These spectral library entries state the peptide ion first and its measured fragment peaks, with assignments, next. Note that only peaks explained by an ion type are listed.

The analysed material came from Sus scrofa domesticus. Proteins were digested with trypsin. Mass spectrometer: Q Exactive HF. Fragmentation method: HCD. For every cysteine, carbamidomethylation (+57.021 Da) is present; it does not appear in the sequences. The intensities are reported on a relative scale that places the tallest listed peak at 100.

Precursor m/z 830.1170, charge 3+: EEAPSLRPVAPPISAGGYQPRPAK
	231.098 : 14 a2
	241.082 : 12 b2-18
	259.093 : 30 b2
	308.197 : 12 int. PPI
	315.202 : 7 y3
	330.132 : 8 b3
	395.228 : 11 int. PPIS
	487.264 : 6 y9(2+)
	566.302 : 14 y11(2+)
	568.359 : 43 y5
	574.312 : 27 b11(2+)
	622.838 : 15 b12(2+)
	671.370 : 9 y13(2+)
	696.407 : 7 y6
	719.897 : 66 y14(2+)
	749.402 : 7 b15-18(2+)
	783.396 : 8 b7
	859.487 : 11 y7
	916.503 : 24 y8
	951.528 : 6 a9
	962.509 : 8 b9-17
	973.522 : 62 y9
	979.525 : 9 b9
	1022.567 : 27 y20-18(2+)
	1032.549 : 38 b10-18
	1044.562 : 36 y10
	1050.557 : 100 b10
	1080.114 : 31 y21(2+)
	1080.615 : 47 y21(2+) M+1
	1115.618 : 14 y22(2+)
	1131.592 : 80 y11
	1244.669 : 20 b12
	1341.721 : 31 y13
	1357.740 : 13 b13
	1438.772 : 9 y14
Assignment confidence: 99%

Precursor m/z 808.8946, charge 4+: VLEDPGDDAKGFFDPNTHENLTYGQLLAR
	227.176 : 11 int. LL
	243.135 : 13 int. LE
	246.155 : 10 y2
	270.109 : 14 int. DPG
	358.160 : 15 int. LED
	385.135 : 34 int. DPGD
	456.172 : 14 int. PGDDA
	457.232 : 12 b4
	584.267 : 24 int. PGDDAK
	657.406 : 33 y6
	707.873 : 15 y12(2+)
	708.378 : 17 y12(2+) M+1
	820.469 : 37 y7
	854.943 : 14 y15-18(2+)
	855.437 : 28 y15-17(2+)
	863.950 : 100 y15(2+)
	921.520 : 55 y8
	926.121 : 55 y25(3+)
	994.999 : 9 y17(2+)
	1007.475 : 13 y27(3+)
	1017.584 : 11 y9-17
	1034.612 : 21 y9
	1088.524 : 11 y19-17(2+)
	1097.041 : 29 y19(2+)
	1097.542 : 44 y19(2+) M+1
	1148.646 : 54 y10
	1196.590 : 8 y21(2+)
	1277.698 : 48 y11
	1414.743 : 17 y12
	1726.875 : 11 y15
Assignment confidence: 99%

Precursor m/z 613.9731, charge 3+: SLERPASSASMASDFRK
	129.103 : 85 y1-18
	173.129 : 41 a2
	183.113 : 8 b2-18
	201.124 : 28 b2
	326.676 : 12 y5(2+)
	362.192 : 10 y6(2+)
	405.708 : 16 b8-18(2+)
	414.714 : 8 b8(2+)
	427.715 : 9 y7(2+)
	441.230 : 11 b9-18(2+)
	450.229 : 8 b9(2+)
	450.283 : 73 y3
	484.747 : 14 b10-18(2+)
	486.268 : 11 b4
	493.751 : 15 b10(2+)
	565.311 : 13 y4
	652.342 : 72 y5
	654.355 : 12 b6
	705.366 : 10 y6-18
	723.380 : 100 y6
	741.390 : 17 b7
	800.427 : 9 a8
	810.416 : 23 b8-18
	820.400 : 9 y15(2+)
	828.422 : 29 b8
	854.421 : 33 y7
	871.469 : 18 a9
	899.461 : 41 b9
	941.451 : 33 y8
	958.501 : 19 a10
	968.488 : 37 b10-18
	986.493 : 75 b10
Assignment confidence: 99%

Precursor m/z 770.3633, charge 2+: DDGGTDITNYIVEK
	129.103 : 39 y1-18
	130.087 : 20 y1-17
	136.076 : 16 immonium Y
	147.113 : 45 y1
	159.077 : 10 int. GT
	198.088 : 12 int. TN-18
	199.071 : 12 int. TD-18
	201.123 : 15 int. DI-28
	203.067 : 31 a2
	216.098 : 31 int. TN
	217.082 : 11 int. TD
	229.119 : 13 int. DI
	231.061 : 57 b2
	258.145 : 47 y2-18
	270.072 : 7 b3-18
	276.156 : 43 y2
	278.114 : 9 int. NY
	288.083 : 28 b3
	327.093 : 8 b4-18
	331.125 : 21 int. DGGT
	345.104 : 24 b4
	375.224 : 78 y3
	379.161 : 35 int. TNY
	391.197 : 17 int. NYI
	428.142 : 26 b5-18
	444.210 : 9 int. DITN
	446.152 : 13 b5
	488.308 : 40 y4
	492.247 : 27 int. ITNY
	543.169 : 21 b6-18
	561.178 : 14 b6
	651.372 : 23 y5
	656.256 : 9 b7-18
	765.415 : 30 y6
	866.462 : 100 y7
	979.548 : 36 y8
	1094.574 : 43 y9
	1195.621 : 15 y10
Assignment confidence: 99%

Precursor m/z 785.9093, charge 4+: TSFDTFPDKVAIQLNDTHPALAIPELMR
	239.114 : 5 int. TH
	242.150 : 4 int. IQ
	263.103 : 7 int. FD
	282.182 : 4 int. PAL
	318.146 : 8 b3-18
	323.173 : 9 y5(2+)
	341.182 : 19 int. PDK
	346.140 : 7 int. FDT-18
	350.135 : 4 int. SFD
	353.219 : 6 int. PALA
	364.151 : 7 int. FDT
	419.243 : 8 y3
	433.172 : 3 b4-18
	440.250 : 7 int. PDKV
	451.183 : 6 b4
	468.184 : 3 int. NDTH
	511.288 : 11 int. PDKVA
	534.218 : 4 b5-18
	548.287 : 3 y4
	552.230 : 3 b5
	615.347 : 4 y11-18(2+)
	624.368 : 13 int. PDKVAI
	628.313 : 4 y5-17
	645.339 : 46 y5
	674.874 : 4 y12(2+)
	681.283 : 5 b6-18
	758.423 : 9 y6
	789.411 : 8 y14(2+)
	814.779 : 9 y22(3+)
	829.461 : 17 y7
	845.951 : 10 y15(2+)
	846.453 : 12 y15(2+) M+1
	900.979 : 5 y16-18(2+)
	901.470 : 13 y16-17(2+)
	909.982 : 8 y16(2+)
	935.829 : 4 y25(3+)
	942.544 : 11 y8
	966.522 : 10 y17(2+)
	993.524 : 4 y18-17(2+)
	1002.041 : 13 y18(2+)
	1013.585 : 9 y9
	1051.582 : 6 y19(2+)
	1110.635 : 100 y10
	1209.579 : 7 b11
	1221.672 : 4 y22(2+)
	1222.163 : 9 y22(2+) M+1
	1247.698 : 7 y11
	1348.739 : 4 y12
	1577.811 : 3 y14
Assignment confidence: 99%

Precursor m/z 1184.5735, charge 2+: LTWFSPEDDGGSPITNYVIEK
	197.129 : 8 b2-18
	215.139 : 13 b2
	227.102 : 14 int. PE
	235.108 : 9 int. FS
	258.145 : 24 y2-18
	260.139 : 10 int. TW-28
	270.123 : 10 int. TW-18
	276.155 : 29 y2
	288.134 : 32 int. TW
	306.160 : 36 int. WF-28
	334.155 : 23 int. WF
	342.129 : 25 int. PED
	379.161 : 9 int. TNY
	383.208 : 96 b3-18
	389.239 : 48 y3
	401.218 : 28 b3
	403.176 : 11 int. WFS-18
	421.187 : 28 int. WFS
	426.234 : 9 int. PITN
	429.162 : 9 int. SPED
	435.203 : 12 int. TWF
	457.156 : 30 int. PEDD
	488.309 : 32 y4
	520.292 : 16 a4
	530.276 : 9 b4-18
	548.287 : 9 b4
	607.325 : 8 a5
	617.307 : 21 b5-18
	635.320 : 12 b5
	651.371 : 24 y5
	688.366 : 17 int. PITNYV
	765.414 : 26 y6
	858.909 : 9 y16-17(2+)
	866.461 : 48 y7
	910.932 : 10 y17(2+)
	1076.599 : 95 y9
	1163.631 : 20 y10
	1220.653 : 17 y11
	1277.675 : 46 y12
	1392.701 : 24 y13
	1507.727 : 21 y14
	1636.773 : 9 y15
	1715.813 : 10 y16-18
	1733.824 : 100 y16
	1820.855 : 40 y17
	1967.938 : 8 y18
Assignment confidence: 99%